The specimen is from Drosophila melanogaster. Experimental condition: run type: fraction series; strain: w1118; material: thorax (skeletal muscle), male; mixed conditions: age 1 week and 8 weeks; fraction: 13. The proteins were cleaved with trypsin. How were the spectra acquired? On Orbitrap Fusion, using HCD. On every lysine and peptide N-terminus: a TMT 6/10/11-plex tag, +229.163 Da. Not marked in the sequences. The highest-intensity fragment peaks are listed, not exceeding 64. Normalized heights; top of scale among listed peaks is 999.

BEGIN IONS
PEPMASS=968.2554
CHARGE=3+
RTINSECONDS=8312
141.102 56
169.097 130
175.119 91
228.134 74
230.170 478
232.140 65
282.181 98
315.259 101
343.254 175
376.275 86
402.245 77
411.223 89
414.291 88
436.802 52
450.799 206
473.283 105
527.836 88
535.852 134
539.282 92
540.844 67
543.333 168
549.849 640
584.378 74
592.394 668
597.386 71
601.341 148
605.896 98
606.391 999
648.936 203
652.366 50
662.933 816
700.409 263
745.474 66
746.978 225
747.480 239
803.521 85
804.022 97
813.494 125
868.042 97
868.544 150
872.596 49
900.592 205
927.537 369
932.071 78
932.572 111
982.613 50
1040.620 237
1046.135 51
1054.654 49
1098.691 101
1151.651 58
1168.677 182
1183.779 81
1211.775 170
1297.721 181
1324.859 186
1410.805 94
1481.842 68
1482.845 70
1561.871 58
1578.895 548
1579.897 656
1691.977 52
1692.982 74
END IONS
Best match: LAEKPTIIPALEQLNIVQAAVGR - 0.99
Mods: only the fixed ones | Chemical formula: C126[13C]8H230N32[15N]2O36 | Precursor error: +0.8 ppm | Explained intensity: 86% | Backbone bonds with an ion: 20 of 22 | From protein: CG9135 protein (Dmel\CG9135, Q9VMI5) | Residues: 156-178 | Species: Drosophila melanogaster | Observed mass: 2901.744 Da | Order not fixed by the main ion series: P5-T6, A20-V21
Assigned peaks: b7^2 at 606.39, b8^2 at 662.93, y15 isotope at 1579.90, b6^2 at 549.85, y15 at 1578.90, whole tag at 230.17, y9 at 927.54, y7 at 700.41, b10^2 isotope at 747.48, y10 at 1040.62, b10^2 at 746.98, b4^2 at 450.80, b4 at 900.59, b8 at 1324.86, y11 at 1168.68, y12 at 1297.72, b1 at 343.25, b7 at 1211.78, b3 at 543.33, b12^2 isotope at 868.54, y6 at 601.34, PA internal at 169.10, y8 at 813.49, b13^2 isotope at 932.57, y5 at 473.28, a1 at 315.26, b6 at 1098.69, IPA internal at 282.18, b11^2 isotope at 804.02, b12^2 at 868.04, y13 at 1410.81, PALEQ internal at 539.28, y1 at 175.12, PALE internal at 411.22, b2 at 414.29, b11^2 at 803.52, a7 at 1183.78, b13^2 at 932.07, y4 at 402.25, LN internal at 228.13, y16 isotope at 1692.98, b7-H2O^2 at 597.39, y14 isotope at 1482.85, y14 at 1481.84, b6-H2O^2 at 540.84, y2 at 232.14, y11-NH3 at 1151.65, y15-NH3 at 1561.87, PA-CO internal at 141.10, y16 at 1691.98, PALEQL internal at 652.37, a4 at 872.60